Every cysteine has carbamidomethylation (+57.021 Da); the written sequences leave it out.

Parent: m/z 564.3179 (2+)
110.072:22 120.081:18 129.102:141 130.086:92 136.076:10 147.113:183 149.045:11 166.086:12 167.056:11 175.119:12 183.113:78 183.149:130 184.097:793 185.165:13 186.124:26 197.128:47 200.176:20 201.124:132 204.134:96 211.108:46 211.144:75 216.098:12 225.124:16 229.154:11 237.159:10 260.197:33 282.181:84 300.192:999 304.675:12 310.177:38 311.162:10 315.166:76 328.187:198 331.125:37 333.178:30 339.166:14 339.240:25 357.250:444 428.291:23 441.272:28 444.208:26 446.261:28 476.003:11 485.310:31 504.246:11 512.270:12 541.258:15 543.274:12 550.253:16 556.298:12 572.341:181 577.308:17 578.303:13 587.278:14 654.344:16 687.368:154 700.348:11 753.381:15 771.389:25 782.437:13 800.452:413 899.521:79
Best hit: K(succ)VLDSGAPIK [0.90]
Chemical formula: C50H86N12O17; Calculated monoisotopic mass: 1126.6234 Da; Precursor error: -1.9 ppm; Intensity explained: 70%; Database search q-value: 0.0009; Protein match: ATP synthase F(1) complex catalytic subunit beta, mitochondrial (Atp5f1b, P56480); Location: 124-133; Neutral mass: 1126.621 Da; Specificity: one end was not made by the enzyme; Residues whose order the peaks leave open: none
Identified fragments:
300.192 → a2
357.250 → y3
800.452 → y8
328.187 → b2
147.113 → y1
572.341 → y6
687.368 → y7
129.102 → y1-H2O
201.124 → a1
183.149 → PI-CO internal
130.086 → y1-NH3
282.181 → API internal
899.521 → y9
211.144 → PI internal
310.177 → b2-H2O
331.125 → DSGA internal
260.197 → y2
485.310 → y5
441.272 → b3
339.240 → y3-H2O
771.389 → b7
428.291 → y4
753.381 → b7-H2O
782.437 → y8-H2O
216.098 → SGA internal
556.298 → b4
700.348 → b6
311.162 → b2-NH3

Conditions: Sampled organism(s): Mus musculus. Digested with trypsin. Spectra were recorded on Q Exactive HF using HCD fragmentation.